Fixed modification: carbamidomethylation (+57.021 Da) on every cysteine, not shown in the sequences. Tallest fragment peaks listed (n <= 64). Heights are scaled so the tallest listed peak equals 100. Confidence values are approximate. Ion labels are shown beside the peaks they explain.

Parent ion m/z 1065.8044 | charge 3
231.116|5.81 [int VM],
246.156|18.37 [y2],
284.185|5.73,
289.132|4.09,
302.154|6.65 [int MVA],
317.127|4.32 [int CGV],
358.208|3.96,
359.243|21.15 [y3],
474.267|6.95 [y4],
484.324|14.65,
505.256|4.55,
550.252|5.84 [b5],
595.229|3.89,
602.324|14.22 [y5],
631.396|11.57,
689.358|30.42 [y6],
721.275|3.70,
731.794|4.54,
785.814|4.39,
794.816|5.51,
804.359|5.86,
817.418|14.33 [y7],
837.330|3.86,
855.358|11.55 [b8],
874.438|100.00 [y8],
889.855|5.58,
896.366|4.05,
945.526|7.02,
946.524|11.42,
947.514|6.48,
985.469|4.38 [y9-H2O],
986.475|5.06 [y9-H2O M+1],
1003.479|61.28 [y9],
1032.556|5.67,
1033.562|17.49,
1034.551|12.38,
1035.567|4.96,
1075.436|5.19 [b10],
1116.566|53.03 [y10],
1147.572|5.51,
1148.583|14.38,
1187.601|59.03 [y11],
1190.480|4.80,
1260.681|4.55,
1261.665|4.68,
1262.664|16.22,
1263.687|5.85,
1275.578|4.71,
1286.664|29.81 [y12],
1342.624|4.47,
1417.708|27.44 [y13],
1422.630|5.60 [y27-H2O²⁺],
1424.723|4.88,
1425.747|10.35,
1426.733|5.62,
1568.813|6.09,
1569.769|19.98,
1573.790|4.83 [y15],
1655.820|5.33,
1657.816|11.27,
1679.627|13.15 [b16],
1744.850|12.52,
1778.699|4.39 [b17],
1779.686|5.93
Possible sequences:
1) IGYTDSSMGYDGNTCGVMVAIEGQSQDIAR	near certain
Backbone bonds with an ion: 17 of 29
Protein match: S-adenosylmethionine synthase (metK, Q1CY83)

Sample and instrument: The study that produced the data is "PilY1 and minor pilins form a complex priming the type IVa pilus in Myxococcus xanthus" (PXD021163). Species sampled: Myxococcus xanthus DK 1622. Sample details: strain: DK1622 derivative. Protease for the digest: trypsin. Acquisition instrument: Q Exactive.